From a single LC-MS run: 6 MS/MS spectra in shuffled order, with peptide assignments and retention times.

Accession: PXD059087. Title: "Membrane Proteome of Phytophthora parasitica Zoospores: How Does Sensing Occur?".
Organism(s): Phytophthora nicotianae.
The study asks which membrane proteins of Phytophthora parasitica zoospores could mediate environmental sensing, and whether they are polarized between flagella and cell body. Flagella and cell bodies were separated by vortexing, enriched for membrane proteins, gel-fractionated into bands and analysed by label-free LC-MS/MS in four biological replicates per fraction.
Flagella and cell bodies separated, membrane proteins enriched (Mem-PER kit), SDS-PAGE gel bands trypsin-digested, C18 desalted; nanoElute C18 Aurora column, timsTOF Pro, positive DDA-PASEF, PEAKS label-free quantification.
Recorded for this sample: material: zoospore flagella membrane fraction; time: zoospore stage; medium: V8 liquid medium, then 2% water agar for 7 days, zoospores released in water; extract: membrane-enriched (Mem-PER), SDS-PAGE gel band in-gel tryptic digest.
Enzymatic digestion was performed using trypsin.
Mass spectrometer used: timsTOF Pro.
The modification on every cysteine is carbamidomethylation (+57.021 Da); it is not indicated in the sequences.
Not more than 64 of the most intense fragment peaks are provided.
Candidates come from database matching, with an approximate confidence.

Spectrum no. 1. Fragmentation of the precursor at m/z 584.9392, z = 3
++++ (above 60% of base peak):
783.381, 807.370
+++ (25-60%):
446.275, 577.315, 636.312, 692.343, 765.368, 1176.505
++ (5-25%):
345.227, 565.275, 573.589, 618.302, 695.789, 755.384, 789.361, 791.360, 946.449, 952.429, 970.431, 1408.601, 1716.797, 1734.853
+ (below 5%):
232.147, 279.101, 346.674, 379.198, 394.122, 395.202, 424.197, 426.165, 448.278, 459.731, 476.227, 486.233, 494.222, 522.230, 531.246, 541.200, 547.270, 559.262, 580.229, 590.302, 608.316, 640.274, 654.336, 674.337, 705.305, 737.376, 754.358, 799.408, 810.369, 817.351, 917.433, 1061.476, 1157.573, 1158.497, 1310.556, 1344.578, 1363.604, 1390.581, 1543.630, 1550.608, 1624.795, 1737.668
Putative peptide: EGVHAAAFYDDMTLGR
Certainty: 99%
Identified fragments: 783.38 b8; 807.37 y7; 692.34 y6; 446.28 y4; 636.31 b7; 1176.51 b11; 577.32 y5; 765.37 b8-H2O; 970.43 y8; 946.45 b9; 618.30 b7-H2O; 952.43 y8-H2O; 565.28 b6; 345.23 y3; 755.38 a8; 789.36 y7-H2O; 1408.60 b13; 695.79 b13-H2O(2+); 608.32 a7; 279.10 int YD; 1158.50 b11-H2O; 559.26 y9(2+); 1061.48 b10; 674.34 y6-H2O; 476.23 b5-H2O; 531.25 b10(2+); 547.27 b6-H2O; 541.20 int FYDD; 426.17 int FYD; 522.23 b10-H2O(2+); 1390.58 b13-H2O; 346.67 y6(2+)
Eluted at 28.1 min

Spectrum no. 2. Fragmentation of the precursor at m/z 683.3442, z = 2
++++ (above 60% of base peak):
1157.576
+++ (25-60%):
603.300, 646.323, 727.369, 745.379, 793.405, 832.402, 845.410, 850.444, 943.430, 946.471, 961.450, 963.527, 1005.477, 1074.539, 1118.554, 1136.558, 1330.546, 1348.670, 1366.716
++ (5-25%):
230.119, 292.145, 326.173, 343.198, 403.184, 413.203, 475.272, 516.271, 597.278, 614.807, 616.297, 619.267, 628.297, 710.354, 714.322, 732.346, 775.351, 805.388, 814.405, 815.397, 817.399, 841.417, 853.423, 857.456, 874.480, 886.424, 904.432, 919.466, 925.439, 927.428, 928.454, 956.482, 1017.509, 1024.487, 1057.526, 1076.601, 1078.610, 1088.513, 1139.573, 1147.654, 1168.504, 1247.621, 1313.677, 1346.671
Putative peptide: TQLSTDVSEITAT
Certainty: 99%
Identified fragments: 1157.58 b11-H2O; 943.43 b9-H2O; 745.38 b7; 961.45 b9; 1005.48 y10-H2O; 1074.54 b10; 832.40 b8; 1118.55 y11-H2O; 727.37 b7-H2O; 603.30 y6-H2O; 1136.56 y11; 516.27 y5-H2O; 403.18 int STDV; 817.40 y8-H2O; 814.41 b8-H2O; 1247.62 y12-NH3; 628.30 b6-H2O; 343.20 b3; 413.20 b4-NH3; 326.17 b3-NH3; 292.15 y3
Eluted at 29.9 min

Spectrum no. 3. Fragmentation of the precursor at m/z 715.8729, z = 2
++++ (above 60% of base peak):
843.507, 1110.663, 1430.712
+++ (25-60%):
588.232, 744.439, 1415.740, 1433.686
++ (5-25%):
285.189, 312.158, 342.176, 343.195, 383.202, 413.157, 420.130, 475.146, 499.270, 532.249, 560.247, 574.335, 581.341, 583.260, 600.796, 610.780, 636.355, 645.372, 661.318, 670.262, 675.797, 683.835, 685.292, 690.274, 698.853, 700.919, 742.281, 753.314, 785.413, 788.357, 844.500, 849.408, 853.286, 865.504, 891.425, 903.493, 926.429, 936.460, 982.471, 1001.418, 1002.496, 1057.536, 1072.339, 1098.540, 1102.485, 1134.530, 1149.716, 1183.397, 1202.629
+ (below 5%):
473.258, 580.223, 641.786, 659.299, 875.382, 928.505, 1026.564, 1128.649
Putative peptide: CCPGLVVAQISAR
Certainty: 99%
Identified fragments: 1110.66 y11; 843.51 y8; 744.44 y7; 588.23 b5; 645.37 y6; 475.15 b4; 1098.54 b10; 574.34 y5
Eluted at 26.8 min

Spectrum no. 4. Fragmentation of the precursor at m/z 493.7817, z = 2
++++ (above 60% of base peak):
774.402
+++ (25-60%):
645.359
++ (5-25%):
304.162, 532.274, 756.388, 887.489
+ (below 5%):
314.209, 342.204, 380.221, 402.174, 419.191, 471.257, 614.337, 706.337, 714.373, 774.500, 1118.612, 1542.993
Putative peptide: VIELIDER
Certainty: 99%
Identified fragments: 774.40 y6; 645.36 y5; 887.49 y7; 532.27 y4; 756.39 y6-H2O; 304.16 y2; 419.19 y3; 342.20 b3; 314.21 a3
Eluted at 23.6 min

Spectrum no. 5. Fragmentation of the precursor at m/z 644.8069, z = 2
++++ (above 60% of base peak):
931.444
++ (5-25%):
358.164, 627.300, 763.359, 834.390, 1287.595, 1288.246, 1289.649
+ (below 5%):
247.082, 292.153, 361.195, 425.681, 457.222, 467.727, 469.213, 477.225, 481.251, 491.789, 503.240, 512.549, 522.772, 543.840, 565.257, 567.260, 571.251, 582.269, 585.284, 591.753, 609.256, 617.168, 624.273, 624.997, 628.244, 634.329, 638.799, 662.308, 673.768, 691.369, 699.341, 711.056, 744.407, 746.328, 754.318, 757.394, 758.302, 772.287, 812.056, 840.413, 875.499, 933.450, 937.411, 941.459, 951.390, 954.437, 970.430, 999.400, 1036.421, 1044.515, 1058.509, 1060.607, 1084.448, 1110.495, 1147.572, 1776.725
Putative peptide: EDLPATWDWR
Certainty: 99%
Identified fragments: 931.44 y7; 834.39 y6; 763.36 y5; 358.16 b3; 627.30 b6; 361.20 y2; 1044.52 y8; 662.31 y4; 571.25 int PATWD; 522.77 y8(2+); 457.22 y7-H2O(2+); 746.33 y5-NH3
Eluted at 31.7 min

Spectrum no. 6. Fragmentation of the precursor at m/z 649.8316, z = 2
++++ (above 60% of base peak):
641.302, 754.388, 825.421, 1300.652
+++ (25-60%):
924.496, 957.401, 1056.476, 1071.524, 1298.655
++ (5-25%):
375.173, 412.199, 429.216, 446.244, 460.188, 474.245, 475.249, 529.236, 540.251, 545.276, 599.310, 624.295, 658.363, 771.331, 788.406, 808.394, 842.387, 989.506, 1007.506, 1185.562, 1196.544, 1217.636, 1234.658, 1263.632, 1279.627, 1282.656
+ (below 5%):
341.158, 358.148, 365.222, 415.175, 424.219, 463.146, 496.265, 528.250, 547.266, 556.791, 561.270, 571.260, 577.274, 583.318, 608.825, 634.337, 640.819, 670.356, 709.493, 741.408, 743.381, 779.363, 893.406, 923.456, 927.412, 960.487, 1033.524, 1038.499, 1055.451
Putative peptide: LNM[+15.9949]VAITQANAH
Certainty: 99%
Identified fragments: 825.42 y8; 641.30 y6; 754.39 y7; 1298.66 precursor; 924.50 y9; 1071.52 y10; 375.17 b3; 1185.56 y11; 545.28 b5; 658.36 b6; 808.39 y8-NH3; 412.20 y4; 540.25 y5; 446.24 a4; 474.25 b4; 528.25 b5-NH3; 741.41 b7-H2O; 358.15 b3-NH3; 640.82 precursor-H2O(2+); 341.16 y3
Eluted at 14.5 min